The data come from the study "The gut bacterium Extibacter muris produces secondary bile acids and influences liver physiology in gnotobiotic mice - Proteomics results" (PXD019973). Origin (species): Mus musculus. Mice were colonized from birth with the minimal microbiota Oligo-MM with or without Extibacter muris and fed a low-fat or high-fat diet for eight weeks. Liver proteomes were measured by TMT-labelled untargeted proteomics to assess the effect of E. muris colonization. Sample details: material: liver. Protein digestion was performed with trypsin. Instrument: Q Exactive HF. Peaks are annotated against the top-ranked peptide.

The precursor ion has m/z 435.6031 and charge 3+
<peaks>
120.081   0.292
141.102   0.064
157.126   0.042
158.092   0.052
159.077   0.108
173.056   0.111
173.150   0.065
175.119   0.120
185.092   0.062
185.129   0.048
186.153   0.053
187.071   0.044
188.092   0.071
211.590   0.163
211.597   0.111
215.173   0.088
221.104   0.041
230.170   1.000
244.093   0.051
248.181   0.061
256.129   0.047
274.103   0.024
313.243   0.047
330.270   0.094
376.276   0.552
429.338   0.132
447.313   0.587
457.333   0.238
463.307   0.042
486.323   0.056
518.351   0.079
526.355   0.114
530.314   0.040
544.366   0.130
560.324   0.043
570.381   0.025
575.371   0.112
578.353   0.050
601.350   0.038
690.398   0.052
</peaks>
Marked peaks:
mz,ion
376.276,y(1)+
447.313,y(2)+
518.351,y(3)+
575.371,y(4)+
690.398,y(5)+
457.333,b(2)+
544.366,b(3)+
526.355,b(3)-H2O+
330.270,a(1)+
429.338,a(2)+
159.077,int(SA)
173.056,int(DG)
187.071,int(AD)
244.093,int(ADG)
274.103,int(SAD)
230.170,intact tag
Call: K[TMT6plex]VSADGAAK[TMT6plex] (0.90); else [TMT6plex]-KVSADGAAK[TMT6plex] (0.05)
The peaks do not settle the modification site.
Calculated monoisotopic mass: 1303.7865 Da
Error: +0.7 ppm
Bond coverage: 7 of 8
Protein match: Non-histone chromosomal protein HMG-14 (Hmgn1, P18608)
Position in protein: 5-13
Organism: Mus musculus
Measured neutral mass: 1303.787 Da